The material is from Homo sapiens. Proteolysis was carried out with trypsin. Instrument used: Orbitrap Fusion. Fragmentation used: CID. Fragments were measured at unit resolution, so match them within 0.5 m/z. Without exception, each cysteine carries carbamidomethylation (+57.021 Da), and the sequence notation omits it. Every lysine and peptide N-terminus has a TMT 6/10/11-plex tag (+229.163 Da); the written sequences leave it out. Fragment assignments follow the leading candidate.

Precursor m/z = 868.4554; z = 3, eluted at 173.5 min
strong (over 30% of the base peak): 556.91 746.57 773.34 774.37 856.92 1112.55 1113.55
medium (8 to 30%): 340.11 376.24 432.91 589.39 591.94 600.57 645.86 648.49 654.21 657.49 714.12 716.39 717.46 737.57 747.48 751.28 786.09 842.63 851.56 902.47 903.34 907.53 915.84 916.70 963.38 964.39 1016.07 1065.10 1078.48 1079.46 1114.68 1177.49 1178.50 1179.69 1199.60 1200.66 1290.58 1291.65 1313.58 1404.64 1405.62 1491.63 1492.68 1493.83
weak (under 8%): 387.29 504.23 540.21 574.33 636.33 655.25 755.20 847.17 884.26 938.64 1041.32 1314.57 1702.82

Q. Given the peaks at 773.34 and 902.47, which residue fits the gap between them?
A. The residue mass of glutamate (E) is 129.04, which matches the gap of 129.13.

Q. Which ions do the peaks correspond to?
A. 376.24 -> y1+ | 387.29 -> y5++ | 504.23 -> y2+ | 556.91 -> y8++ | 589.39 -> b9++ | 636.33 -> b4+ | 645.86 -> b10++ | 648.49 -> y10-H2O++ | 657.49 -> y10++ | 714.12 -> y11++ | 716.39 -> y4+ | 717.46 -> y4+ 13C | 746.57 -> b12++ | 751.28 -> b5+ | 773.34 -> y5+ | 774.37 -> y5+ 13C | 786.09 -> b13-H2O++ | 842.63 -> b14-H2O++ | 851.56 -> b14++ | 884.26 -> y6-H2O+ | 902.47 -> y6+ | 903.34 -> y6+ 13C | 915.84 -> b15++ | 963.38 -> b7+ | 964.39 -> b7+ 13C | 1041.32 -> b18-H2O++ | 1078.48 -> b8+ | 1079.46 -> b8+ 13C | 1112.55 -> y8+ | 1113.55 -> y8+ 13C | 1177.49 -> b9+ | 1178.50 -> b9+ 13C | 1199.60 -> y9+ | 1200.66 -> y9+ 13C | 1290.58 -> b10+ | 1291.65 -> b10+ 13C | 1313.58 -> y10+ | 1314.57 -> y10+ 13C | 1404.64 -> b11+ | 1405.62 -> b11+ 13C | 1491.63 -> b12+ | 1492.68 -> b12+ 13C

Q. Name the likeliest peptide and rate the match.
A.
* DGYADIVDVLNSPLEGPDQK 0.99

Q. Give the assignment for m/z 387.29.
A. Identity of m/z 387.29: y5++ - the last 5 residues (GPDQK), charge 2+.